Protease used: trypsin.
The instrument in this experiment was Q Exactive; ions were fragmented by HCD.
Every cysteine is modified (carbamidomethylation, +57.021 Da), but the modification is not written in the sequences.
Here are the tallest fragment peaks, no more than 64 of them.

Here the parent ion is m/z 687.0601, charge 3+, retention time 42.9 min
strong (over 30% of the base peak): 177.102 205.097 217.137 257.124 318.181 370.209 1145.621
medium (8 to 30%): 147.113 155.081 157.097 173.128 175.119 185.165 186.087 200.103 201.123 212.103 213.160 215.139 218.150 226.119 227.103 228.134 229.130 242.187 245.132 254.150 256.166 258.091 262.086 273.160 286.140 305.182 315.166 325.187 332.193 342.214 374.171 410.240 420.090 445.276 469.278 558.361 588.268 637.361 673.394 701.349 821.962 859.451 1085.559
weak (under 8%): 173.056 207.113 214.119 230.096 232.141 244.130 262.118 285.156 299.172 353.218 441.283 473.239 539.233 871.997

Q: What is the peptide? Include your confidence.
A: GFLVGGAALKPEFVDIINAK (99%)

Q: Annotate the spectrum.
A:
ion	m/z
y_1	147.113
a_2	177.102
internal GGA	186.087
internal GAA	200.103
y_2-NH3	201.123
b_2	205.097
internal VGG	214.119
y_2	218.150
internal AAL	256.166
internal GGAA	257.124
internal VGGA	285.156
internal INA	299.172
y_3-NH3	315.166
b_3	318.181
y_3	332.193
internal PEF	374.171
y_4	445.276
internal PEFV	473.239
y_5	558.361
internal PEFVD	588.268
y_11^2	637.361
y_6	673.394
internal PEFVDI	701.349
y_16^2	821.962
y_10	1145.621

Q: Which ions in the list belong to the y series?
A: y1, y2, y3, y4, y5, y6, y10, y11 and y16.